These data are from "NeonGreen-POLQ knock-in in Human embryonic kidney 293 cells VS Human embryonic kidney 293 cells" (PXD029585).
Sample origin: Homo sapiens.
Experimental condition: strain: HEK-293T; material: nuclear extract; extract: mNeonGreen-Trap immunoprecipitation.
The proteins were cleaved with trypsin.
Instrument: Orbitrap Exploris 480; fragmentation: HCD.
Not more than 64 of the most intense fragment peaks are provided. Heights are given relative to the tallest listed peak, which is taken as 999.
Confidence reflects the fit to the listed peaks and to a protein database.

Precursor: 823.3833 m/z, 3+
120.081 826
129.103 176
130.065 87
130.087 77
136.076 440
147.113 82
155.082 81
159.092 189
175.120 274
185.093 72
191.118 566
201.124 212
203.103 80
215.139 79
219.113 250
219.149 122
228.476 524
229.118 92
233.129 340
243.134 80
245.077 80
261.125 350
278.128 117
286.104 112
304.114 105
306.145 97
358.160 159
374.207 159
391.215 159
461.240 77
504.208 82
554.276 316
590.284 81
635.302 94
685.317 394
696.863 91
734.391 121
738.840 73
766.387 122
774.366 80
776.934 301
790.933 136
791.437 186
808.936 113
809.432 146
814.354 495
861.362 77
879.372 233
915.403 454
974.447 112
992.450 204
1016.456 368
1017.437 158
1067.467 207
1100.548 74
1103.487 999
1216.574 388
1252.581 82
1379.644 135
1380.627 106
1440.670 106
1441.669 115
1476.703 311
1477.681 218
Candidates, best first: {"AFSSEIEDLPYLSTTEMYLCR": "very strong"}
Formula: C109H166N24O37S2 | Monoisotopic mass: 2467.1287 Da | Intensity explained: 72% | Bonds covered: 16 of 20 | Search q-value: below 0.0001 | Protein: Male-specific lethal 1 homolog (MSL1, Q68DK7) | Residues: 415-435 | Species: Homo sapiens | Precursor neutral mass: 2467.128 Da | Order not shown by the fragments: A1-F2, S4-I6, E7-D8
Peak labels:
y9 1103.49
imm(F) 120.08
a2 191.12
y6 814.35
y7 915.40
imm(Y) 136.08
y5 685.32
y10 1216.57
y8 1016.46
int(PY) 261.13
int(PY-28) 233.13
y4 554.28
y12 1476.70
y1 175.12
b2 219.11
b8 879.37
int(LS) 201.12
b9 992.45
int(IED) 358.16
y3 391.22
int(LPY) 374.21
y11 1379.64
y2 278.13
b9-18 974.45
int(SSE-18) 286.10
int(SSE) 304.11
b3 306.15
b6 635.30
int(DL) 229.12
b5-18 504.21
b11 1252.58
int(TT) 203.10
int(EI) 243.13
int(ED) 245.08
int(EI-28) 215.14
int(PYLS) 461.24
b8-18 861.36
y12^2 738.84
int(TT-18) 185.09